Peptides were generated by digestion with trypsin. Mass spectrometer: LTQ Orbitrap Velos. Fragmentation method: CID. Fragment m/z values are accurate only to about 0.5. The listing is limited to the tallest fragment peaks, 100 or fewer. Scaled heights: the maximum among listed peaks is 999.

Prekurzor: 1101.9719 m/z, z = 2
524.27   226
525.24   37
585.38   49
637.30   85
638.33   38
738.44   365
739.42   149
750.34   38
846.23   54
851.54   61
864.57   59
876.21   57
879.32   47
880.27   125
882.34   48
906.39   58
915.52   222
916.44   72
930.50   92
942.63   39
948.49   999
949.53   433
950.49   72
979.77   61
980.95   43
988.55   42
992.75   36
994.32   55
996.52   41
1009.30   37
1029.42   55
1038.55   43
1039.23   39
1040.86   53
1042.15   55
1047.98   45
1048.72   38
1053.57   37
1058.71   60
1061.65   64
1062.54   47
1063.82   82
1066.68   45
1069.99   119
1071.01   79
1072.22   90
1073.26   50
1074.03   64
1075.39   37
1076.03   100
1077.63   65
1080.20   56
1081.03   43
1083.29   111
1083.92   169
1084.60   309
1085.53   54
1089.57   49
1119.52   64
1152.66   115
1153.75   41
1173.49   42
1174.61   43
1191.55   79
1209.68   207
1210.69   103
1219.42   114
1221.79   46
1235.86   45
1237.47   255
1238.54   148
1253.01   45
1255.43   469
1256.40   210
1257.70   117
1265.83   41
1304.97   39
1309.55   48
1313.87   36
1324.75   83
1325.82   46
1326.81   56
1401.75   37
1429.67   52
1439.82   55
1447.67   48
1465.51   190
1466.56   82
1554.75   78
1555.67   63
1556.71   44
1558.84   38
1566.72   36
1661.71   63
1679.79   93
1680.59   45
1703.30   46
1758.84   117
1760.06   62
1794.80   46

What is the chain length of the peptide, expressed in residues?
Peptide length = 20 residues.

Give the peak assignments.
m/z 948.49: y8
m/z 1255.43: b12
m/z 949.53: y8 iso1
m/z 738.44: y6
m/z 1237.47: b12-H2O
m/z 524.27: y4
m/z 915.52: y17^2+
m/z 1256.40: b12 iso1
m/z 1209.68: y11
m/z 1465.51: b14
m/z 739.42: y6 iso1
m/z 1238.54: b12-H2O iso1
m/z 880.27: y16^2+
m/z 1758.84: y16
m/z 1152.66: y10
m/z 1210.69: y11 iso1
m/z 1679.79: b16
m/z 930.50: y8-H2O
m/z 637.30: y5
m/z 1324.75: y12
m/z 1466.56: b14 iso1
m/z 1554.75: y14
m/z 1077.63: y9-H2O
m/z 1661.71: b16-H2O
m/z 1555.67: y14 iso1
m/z 851.54: y7
m/z 1439.82: y13
m/z 994.32: b9
m/z 879.32: b8
m/z 1325.82: y12 iso1
m/z 1794.80: b17
m/z 1153.75: y10 iso1
m/z 638.33: y5 iso1
m/z 525.24: y4 iso1
m/z 1566.72: b15

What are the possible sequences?
DEEAGM(+15.99)DDDGGFPITIDYVK
Assignment confidence: very strong, 99%
Close rivals: n/a

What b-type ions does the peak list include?
b8, b9, b12, b14, b15, b16 and b17.